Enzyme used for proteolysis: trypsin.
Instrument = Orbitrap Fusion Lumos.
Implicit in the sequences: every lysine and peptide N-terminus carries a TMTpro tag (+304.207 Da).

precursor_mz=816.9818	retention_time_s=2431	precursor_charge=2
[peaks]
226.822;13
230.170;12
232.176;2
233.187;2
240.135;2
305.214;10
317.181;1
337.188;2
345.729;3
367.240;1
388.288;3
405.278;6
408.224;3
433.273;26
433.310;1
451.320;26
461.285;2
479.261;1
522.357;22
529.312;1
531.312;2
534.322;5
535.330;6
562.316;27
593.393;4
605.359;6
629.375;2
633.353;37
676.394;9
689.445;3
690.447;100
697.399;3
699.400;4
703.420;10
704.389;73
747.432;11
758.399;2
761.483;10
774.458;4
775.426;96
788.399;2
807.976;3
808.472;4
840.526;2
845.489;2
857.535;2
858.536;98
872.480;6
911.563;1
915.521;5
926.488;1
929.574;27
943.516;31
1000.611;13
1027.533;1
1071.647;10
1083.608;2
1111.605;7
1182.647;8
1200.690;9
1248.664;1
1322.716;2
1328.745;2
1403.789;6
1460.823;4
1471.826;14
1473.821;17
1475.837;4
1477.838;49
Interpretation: QEAAAPAPAAK
ID confidence: confident, 99%
Other candidates: none found
Modified residues: only the fixed ones; Calculated monoisotopic mass: 1631.9492 Da; Error: -0.1 ppm; Intensity explained: 79%; Bonds covered: 10 of 10; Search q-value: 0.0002; Neutral mass: 1631.949 Da
Explained peaks: 690.45 (y4), 858.54 (y6), 775.43 (b5), 704.39 (b4), 633.35 (b3), 943.52 (b7), 562.32 (b2), 929.57 (y7), 433.27 (b1), 451.32 (y1), 522.36 (y2), 1000.61 (y8), 747.43 (a5), 1071.65 (y9), 761.48 (y5), 305.21 (tag ion), 1200.69 (y10), 676.39 (a4), 1182.65 (b10), 1111.61 (b9), 405.28 (a1), 605.36 (a3), 872.48 (b6), 915.52 (a7), 534.32 (a2), 808.47 (p-NH3^2+), 593.39 (y3), 408.22 (PAPAA internal), 807.98 (p-H2O^2+), 240.14 (AAP internal), 1083.61 (a9), 337.19 (APAP internal), 758.40 (b5-NH3), 433.31 (y1-H2O), 926.49 (b7-NH3)